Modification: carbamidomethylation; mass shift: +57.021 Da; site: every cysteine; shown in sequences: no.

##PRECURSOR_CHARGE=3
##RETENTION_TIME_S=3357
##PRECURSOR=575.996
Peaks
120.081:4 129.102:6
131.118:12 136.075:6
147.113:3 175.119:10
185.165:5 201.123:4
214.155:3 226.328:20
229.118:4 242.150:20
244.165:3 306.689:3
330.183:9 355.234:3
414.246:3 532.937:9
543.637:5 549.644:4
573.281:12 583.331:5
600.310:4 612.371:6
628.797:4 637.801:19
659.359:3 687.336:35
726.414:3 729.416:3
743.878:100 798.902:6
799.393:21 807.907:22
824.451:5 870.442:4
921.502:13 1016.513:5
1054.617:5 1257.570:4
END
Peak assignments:
147.113: y1+ +K
244.165: y2+ +P
612.371: y6+
306.689: y6++
726.414: y7+ +N
729.416: b7+
129.102: y1-H2O+
First choice: SGLKELTLSANPGITPK [highly likely, 90%]
Modified residues: none; Calculated mass: 1724.9672 Da; Share of listed intensity explained: 7%; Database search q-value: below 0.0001; Source protein: Leucine-rich repeat-containing protein 73 (Lrrc73, Q587K4); Species: Rattus norvegicus; Neutral mass: 1724.966 Da; Residues the ladder does not order: S1-T7, L8-A10, P12-T15

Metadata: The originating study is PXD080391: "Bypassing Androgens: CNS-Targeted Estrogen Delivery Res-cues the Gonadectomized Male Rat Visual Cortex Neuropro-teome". Source species: Rattus norvegicus. The sample: strain: Brown Norway; material: visual cortex. enzyme=trypsin. What were the spectra measured on? Orbitrap Exploris 480.